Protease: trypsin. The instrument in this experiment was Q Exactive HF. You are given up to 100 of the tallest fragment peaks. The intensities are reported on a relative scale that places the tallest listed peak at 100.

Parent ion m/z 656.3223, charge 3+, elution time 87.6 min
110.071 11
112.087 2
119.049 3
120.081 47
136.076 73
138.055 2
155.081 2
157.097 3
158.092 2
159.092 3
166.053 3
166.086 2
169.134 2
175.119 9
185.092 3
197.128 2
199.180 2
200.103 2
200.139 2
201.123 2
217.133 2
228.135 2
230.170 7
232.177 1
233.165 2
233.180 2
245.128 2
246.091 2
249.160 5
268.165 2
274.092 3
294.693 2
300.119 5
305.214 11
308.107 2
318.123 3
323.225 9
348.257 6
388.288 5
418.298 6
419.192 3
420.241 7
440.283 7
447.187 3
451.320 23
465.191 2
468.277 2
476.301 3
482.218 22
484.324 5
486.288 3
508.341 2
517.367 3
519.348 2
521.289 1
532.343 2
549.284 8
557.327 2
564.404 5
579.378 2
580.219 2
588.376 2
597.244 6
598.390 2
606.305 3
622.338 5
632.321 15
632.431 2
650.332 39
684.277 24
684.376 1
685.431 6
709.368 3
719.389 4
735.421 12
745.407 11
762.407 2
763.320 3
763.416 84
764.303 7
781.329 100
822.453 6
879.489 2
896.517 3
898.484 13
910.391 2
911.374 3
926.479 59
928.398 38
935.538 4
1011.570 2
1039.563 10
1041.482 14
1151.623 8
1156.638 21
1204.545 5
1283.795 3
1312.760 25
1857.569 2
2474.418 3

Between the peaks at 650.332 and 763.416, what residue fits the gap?
Delta = 113.084; match: leucine or isoleucine (L/I) (residue mass 113.084).

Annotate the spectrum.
{"175.119": "y1 +R", "482.218": "y3 +FC[Carbamidomethyl]", "597.244": "y4 +D", "684.277": "y5 +S", "781.329": "y6 +P", "928.398": "y7 +F", "1041.482": "y8 +I", "1204.545": "y9 +Y", "420.241": "b1 +[TMTpro]-D", "549.284": "b2 +E", "650.332": "b3 +T", "763.416": "b4 +L", "926.479": "b5 +Y", "1039.563": "b6 +I", "158.092": "y1-NH3", "318.123": "y2-NH3", "465.191": "y3-NH3", "580.219": "y4-NH3", "763.320": "y6-H2O", "764.303": "y6-NH3", "910.391": "y7-H2O", "911.374": "y7-NH3", "632.321": "b3-H2O", "745.407": "b4-H2O", "521.289": "a2", "622.338": "a3", "735.421": "a4", "898.484": "a5", "1011.570": "a6", "157.097": "int. PS-CO", "185.092": "int. PS", "217.133": "int. FP-CO", "245.128": "int. FP", "300.119": "int. PSD", "308.107": "int. FC[Carbamidomethyl]", "447.187": "int. FPSD", "112.087": "imm(R-NH3)", "120.081": "imm(F)", "136.076": "imm(Y)", "305.214": "tag ion"}

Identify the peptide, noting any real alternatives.
#1 [TMTpro]-DETLYIFPSDFC[Carbamidomethyl]R (0.99)

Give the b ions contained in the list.
b1, b2, b3, b4, b5 and b6.

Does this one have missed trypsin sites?
Zero missed sites.